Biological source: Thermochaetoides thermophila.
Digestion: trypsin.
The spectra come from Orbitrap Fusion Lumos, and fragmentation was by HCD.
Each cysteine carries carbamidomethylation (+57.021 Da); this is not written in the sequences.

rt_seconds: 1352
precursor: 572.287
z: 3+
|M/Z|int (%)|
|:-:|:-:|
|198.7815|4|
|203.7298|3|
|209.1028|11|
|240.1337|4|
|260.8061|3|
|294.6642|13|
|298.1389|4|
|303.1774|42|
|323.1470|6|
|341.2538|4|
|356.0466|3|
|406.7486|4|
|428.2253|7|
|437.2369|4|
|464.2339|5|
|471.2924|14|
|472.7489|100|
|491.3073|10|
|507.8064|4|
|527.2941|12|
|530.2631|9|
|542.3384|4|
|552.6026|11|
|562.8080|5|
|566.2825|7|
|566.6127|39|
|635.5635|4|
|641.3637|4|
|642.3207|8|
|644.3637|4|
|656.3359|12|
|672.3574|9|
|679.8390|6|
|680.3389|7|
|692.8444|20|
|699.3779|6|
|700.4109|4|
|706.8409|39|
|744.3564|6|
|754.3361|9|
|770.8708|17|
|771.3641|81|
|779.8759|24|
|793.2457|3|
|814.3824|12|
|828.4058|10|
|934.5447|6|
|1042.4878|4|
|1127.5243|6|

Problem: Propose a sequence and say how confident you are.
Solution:
- RAEAVEDINEREQR, 0.99

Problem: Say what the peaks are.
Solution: 294.6642 -> y4 2+ | 303.1774 -> y2 | 428.2253 -> b4 | 464.2339 -> y7-NH3 2+ | 472.7489 -> y7 2+ | 527.2941 -> b5 | 530.2631 -> y8 2+ | 566.2825 -> parent-H2O 3+ | 566.6127 -> parent-NH3 3+ | 642.3207 -> b11 2+ | 656.3359 -> b6 | 679.8390 -> y11 2+ | 680.3389 -> y11 2+ 13C | 706.8409 -> b12 2+ | 744.3564 -> y12 2+ | 754.3361 -> b7-NH3 | 770.8708 -> b13 2+ | 771.3641 -> b7 | 779.8759 -> y13 2+ | 814.3824 -> y6-NH3 | 1042.4878 -> y8-NH3 | 1127.5243 -> b10

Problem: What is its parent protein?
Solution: GPI ethanolamine phosphate transferase 3-like protein (CTHT_0023260, G0S4R5, Chaetomium thermophilum), residues 40 to 53.

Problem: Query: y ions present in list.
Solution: y2, y4, y7, y8, y11, y12 and y13.